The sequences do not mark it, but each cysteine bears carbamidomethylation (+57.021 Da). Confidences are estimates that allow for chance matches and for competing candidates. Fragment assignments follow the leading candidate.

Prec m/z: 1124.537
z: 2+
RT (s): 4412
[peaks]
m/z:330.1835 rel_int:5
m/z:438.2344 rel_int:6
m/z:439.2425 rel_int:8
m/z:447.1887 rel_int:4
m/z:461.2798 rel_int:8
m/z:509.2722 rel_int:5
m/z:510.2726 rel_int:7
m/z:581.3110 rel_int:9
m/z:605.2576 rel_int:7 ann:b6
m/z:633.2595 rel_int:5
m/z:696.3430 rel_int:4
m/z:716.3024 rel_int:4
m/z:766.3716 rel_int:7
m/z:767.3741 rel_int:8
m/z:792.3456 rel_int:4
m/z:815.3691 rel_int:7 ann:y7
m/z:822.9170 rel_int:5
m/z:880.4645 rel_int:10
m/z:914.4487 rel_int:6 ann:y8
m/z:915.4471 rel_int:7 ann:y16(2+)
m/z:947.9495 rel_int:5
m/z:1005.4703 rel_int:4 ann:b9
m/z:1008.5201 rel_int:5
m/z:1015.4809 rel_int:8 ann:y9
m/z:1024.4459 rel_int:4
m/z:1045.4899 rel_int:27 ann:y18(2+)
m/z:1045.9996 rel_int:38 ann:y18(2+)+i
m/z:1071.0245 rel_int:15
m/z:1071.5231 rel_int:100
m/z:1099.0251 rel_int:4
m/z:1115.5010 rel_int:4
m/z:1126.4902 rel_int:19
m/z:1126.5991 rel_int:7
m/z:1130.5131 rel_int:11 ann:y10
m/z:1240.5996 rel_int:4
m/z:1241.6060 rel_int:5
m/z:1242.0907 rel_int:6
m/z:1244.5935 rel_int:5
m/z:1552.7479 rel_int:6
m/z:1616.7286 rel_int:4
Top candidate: SAPYGEWTLLDTVETDTHGR
Posterior probability: 90%
Mods: none
Chemical formula: C98H146N26O35
Share of listed intensity explained: 28%
Cleavages seen: 8 of 19
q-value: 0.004
Observed mass: 2247.059 Da
Order not fixed by the main ion series: S1-A2, P3-Y4, G5-E6, W7-L9, E14-R20

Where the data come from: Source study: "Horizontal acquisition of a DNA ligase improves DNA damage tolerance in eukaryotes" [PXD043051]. Sample species: Adineta vaga. The sample: material: whole animal soluble protein extract. The peptides come from proteins digested with trypsin. The spectra were recorded on timsTOF Pro.